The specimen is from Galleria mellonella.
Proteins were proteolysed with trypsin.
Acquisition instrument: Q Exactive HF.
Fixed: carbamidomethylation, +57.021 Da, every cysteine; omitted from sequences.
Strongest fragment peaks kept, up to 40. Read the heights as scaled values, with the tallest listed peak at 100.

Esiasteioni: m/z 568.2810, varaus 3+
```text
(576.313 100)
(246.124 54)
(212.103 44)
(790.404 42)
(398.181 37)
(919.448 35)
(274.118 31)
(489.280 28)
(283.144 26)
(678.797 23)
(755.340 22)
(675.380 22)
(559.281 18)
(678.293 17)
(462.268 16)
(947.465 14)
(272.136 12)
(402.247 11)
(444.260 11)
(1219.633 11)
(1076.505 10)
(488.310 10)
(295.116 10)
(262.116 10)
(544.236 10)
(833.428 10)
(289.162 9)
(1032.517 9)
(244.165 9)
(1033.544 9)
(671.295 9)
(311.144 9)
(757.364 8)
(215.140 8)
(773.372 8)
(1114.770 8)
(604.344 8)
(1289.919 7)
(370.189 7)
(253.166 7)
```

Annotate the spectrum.
y5 (576.313); a2 (246.124); internal PN (212.103); y7 (790.404); internal WPN (398.181); y8 (919.448); b2 (274.118); y4 (489.280); internal PNWLED (755.340); y6 (675.380); y5-17 (559.281); y2-17 (272.136); y3 (402.247); internal SSIR (444.260); y2 (289.162); b5 (671.295); y7-17 (773.372)

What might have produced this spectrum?
SWPNWLEDVSSIRN
Probability: 99%

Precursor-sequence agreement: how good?
Taking 568.2776 as the calculated m/z, the error equals +5.9 ppm.

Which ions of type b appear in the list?
b2 and b5.

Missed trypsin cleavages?
Yes: after R13 (1 in all).

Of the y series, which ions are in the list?
y2, y3, y4, y5, y6, y7 and y8.